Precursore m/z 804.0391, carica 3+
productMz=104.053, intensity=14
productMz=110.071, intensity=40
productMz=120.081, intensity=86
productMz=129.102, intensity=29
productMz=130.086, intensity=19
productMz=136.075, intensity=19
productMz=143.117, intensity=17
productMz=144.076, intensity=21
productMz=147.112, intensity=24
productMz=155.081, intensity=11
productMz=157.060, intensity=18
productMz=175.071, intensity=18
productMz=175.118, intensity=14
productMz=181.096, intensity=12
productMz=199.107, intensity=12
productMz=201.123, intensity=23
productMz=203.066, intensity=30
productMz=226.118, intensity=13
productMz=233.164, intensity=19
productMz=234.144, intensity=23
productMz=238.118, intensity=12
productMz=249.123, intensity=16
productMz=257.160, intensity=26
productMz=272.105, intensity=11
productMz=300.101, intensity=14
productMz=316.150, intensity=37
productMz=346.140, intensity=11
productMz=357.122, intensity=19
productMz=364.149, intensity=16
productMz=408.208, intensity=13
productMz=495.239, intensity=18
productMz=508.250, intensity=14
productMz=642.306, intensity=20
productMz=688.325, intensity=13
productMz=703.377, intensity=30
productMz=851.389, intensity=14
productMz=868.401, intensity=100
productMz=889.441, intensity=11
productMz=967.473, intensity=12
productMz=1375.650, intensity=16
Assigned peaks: {"147.11": "y1 +K", "234.14": "y2 +S", "408.21": "y4 +SS", "495.24": "y5 +S", "642.31": "y6 +F", "868.40": "y8 +PE", "967.47": "y9 +V", "1375.65": "y13", "688.33": "y13^2+", "203.07": "b2 +SD", "316.15": "b3 +I", "129.10": "y1-H2O", "130.09": "y1-NH3", "175.07": "a2", "249.12": "internal-FT", "346.14": "internal-FTD-H2O", "364.15": "internal-FTD", "508.25": "internal-PSSHV", "110.07": "imm. H", "120.08": "imm. F"}
Rank 1: SDIFTDIENPSSHVPEFSSSSK
Reliability: 90%
Mods: none
Elemental formula: C104H156N26O40
Calculated mass: 2409.0972 Da
Precursor mass error: -0.7 ppm
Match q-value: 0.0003
Neutral mass: 2409.095 Da

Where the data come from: Species: Rattus norvegicus. Sample conditions: method: nanoLC-MS/MS, data-dependent acquisition, label-free. Protein cleavage by trypsin.